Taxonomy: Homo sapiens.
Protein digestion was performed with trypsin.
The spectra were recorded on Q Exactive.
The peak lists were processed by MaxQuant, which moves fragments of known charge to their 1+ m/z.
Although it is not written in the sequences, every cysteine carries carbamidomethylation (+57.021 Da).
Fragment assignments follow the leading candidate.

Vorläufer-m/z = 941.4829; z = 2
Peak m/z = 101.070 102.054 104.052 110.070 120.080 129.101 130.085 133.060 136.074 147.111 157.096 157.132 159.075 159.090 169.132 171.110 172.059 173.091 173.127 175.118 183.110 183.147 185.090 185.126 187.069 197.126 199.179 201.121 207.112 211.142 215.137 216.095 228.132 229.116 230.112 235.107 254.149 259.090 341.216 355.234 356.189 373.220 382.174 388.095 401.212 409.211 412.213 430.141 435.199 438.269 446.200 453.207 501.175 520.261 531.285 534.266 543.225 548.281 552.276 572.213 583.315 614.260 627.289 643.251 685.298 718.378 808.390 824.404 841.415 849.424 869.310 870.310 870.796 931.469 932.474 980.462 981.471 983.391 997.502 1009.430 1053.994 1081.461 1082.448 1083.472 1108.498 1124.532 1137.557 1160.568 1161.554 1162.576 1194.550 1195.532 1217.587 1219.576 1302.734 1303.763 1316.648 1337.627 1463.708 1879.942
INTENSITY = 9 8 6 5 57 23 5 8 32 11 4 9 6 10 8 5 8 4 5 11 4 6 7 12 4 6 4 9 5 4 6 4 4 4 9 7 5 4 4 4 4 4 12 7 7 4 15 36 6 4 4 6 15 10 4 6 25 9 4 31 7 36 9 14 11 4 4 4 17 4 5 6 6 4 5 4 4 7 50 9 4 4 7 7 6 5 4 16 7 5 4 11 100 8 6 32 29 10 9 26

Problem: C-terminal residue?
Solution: Arginine, i.e. R.

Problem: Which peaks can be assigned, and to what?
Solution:
y1: 175.118
y3: 409.211
y5: 627.289
y7: 841.415
y9: 997.502
y10: 1160.568
y11: 1217.587
y12: 1316.648
y13: 1463.708
y15++: 849.424
b2: 185.126
y9-NH3: 980.462
b3-H2O: 254.149
b4-H2O: 401.212
b5-H2O: 548.281
a2: 157.132
precursor-H2O++: 932.474
int SFF: 382.174
imm(M): 104.052
imm(F): 120.080
imm(Y): 136.074
y9-NH3 iso1: 981.471

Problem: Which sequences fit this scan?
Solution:
1. ALSFFVGYGVTLSMAYR, 99%

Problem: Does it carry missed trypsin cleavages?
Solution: Count: 0.

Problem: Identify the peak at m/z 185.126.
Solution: The annotation at m/z 185.126 is b2, which stands for the first 2 residues (AL), charge 1+.